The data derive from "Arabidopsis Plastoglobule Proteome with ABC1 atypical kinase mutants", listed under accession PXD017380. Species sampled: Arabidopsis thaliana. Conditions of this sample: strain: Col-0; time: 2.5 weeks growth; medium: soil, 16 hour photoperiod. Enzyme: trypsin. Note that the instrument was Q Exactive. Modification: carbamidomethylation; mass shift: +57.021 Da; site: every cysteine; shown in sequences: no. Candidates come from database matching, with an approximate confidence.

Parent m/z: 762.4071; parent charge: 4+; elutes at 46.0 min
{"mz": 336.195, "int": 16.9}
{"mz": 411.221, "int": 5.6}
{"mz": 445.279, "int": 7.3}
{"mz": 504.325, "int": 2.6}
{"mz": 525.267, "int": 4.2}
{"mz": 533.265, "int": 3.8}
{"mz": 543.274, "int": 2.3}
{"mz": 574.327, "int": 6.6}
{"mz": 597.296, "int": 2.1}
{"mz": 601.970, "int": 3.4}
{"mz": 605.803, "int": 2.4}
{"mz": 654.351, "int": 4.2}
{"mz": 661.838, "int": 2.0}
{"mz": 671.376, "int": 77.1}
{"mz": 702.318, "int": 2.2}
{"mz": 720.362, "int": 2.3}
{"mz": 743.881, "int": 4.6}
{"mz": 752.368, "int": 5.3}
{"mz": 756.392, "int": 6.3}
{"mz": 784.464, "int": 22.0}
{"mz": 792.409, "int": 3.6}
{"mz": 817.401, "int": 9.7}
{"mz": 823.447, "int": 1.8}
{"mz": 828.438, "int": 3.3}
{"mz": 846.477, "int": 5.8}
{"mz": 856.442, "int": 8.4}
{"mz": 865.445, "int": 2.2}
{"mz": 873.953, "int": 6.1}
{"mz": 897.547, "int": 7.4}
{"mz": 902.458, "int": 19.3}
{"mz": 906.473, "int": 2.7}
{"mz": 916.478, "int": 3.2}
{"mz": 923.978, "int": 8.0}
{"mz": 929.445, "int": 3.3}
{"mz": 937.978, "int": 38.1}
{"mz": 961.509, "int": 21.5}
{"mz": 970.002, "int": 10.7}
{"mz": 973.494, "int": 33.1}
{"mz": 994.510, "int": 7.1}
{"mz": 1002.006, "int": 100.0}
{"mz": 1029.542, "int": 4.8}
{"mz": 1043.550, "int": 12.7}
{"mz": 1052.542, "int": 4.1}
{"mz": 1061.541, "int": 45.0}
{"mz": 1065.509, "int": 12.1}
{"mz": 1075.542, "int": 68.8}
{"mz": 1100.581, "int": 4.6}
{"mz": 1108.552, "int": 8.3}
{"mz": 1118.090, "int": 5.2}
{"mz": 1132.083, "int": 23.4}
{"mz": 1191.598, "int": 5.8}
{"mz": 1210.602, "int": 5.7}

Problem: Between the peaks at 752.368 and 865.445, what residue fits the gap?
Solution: The residue matching the gap of 113.077 is leucine or isoleucine (L/I), residue mass 113.084.

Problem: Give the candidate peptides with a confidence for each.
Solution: YQAFELIHARWAM(ox)LGAAGFIIPEALNK
How sure: 0.99

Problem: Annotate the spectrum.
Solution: b18 2+ at 1002.01 | y6 at 671.38 | b19 2+ at 1075.54 | b16 2+ at 937.98 | b17 2+ at 973.49 | b20 2+ at 1132.08 | y7 at 784.46 | b15 2+ at 902.46 | y6 2+ at 336.20 | b13 2+ at 817.40 | y8 at 897.55 | y4 at 445.28 | y5 at 574.33 | b14 2+ at 873.95 | y23 3+ at 846.48 | b6 at 752.37 | b12 2+ at 743.88 | y6-NH3 at 654.35 | internal-PEALN at 525.27 | b15 3+ at 601.97 | b16-NH3 2+ at 929.45 | b7 at 865.45
Probable second peptide in the scan: IITHPNFNGNTLDNDIMLIK [z=3] - y4 at 504.33 | b7 at 823.45 | y8 at 961.51 | b9 at 994.51 | b10 at 1108.55